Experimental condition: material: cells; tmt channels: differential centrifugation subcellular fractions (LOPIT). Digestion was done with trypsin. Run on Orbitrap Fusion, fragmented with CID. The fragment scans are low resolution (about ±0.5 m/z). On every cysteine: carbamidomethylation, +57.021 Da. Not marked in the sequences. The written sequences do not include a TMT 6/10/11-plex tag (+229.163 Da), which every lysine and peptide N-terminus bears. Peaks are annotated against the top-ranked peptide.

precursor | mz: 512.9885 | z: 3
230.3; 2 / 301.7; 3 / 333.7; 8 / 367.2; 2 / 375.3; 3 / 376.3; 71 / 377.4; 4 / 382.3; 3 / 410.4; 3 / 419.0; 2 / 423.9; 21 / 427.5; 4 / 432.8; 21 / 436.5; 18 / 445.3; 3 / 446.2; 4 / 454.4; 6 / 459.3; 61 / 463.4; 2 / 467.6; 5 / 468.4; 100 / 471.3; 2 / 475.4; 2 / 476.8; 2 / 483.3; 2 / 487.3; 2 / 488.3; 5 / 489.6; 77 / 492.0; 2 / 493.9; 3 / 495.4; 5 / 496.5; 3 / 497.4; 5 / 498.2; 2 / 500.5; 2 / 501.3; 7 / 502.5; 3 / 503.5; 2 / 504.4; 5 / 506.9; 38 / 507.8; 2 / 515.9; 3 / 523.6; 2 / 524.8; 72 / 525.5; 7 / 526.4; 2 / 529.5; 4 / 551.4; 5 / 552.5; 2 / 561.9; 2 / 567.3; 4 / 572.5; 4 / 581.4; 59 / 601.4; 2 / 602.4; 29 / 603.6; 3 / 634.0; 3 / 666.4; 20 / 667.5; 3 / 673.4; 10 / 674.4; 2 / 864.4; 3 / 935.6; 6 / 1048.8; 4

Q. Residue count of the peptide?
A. Number of residues: 10.

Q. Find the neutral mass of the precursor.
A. The m/z less the proton mass (1.00728), all multiplied by 3, is 1535.944 Da.

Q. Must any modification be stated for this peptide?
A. The answer is no.

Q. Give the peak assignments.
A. 376.3: y1, 489.6: y2, 602.4: y3, 301.7: y3 2+, 673.4: y4, 436.5: y6 2+, 493.9: y7 2+, 529.5: y8 2+, 551.4: b3, 666.4: b4, 333.7: b4 2+, 382.3: b5 2+, 864.4: b6, 432.8: b6 2+, 935.6: b7, 468.4: b7 2+, 524.8: b8 2+, 581.4: b9 2+, 423.9: b6-H2O 2+, 459.3: b7-H2O 2+, 506.9: prec-H2O 3+, 377.4: y1 isotope, 552.5: b3 isotope, 603.6: y3 isotope, 667.5: b4 isotope, 674.4: y4 isotope

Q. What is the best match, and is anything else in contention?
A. HLADPTALIK (very high)

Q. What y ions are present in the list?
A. y1, y2, y3, y4, y6, y7 and y8.

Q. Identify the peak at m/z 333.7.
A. The ion observed at m/z 333.7 is b4 2+. It represents the first 4 residues (HLAD), charge 2+.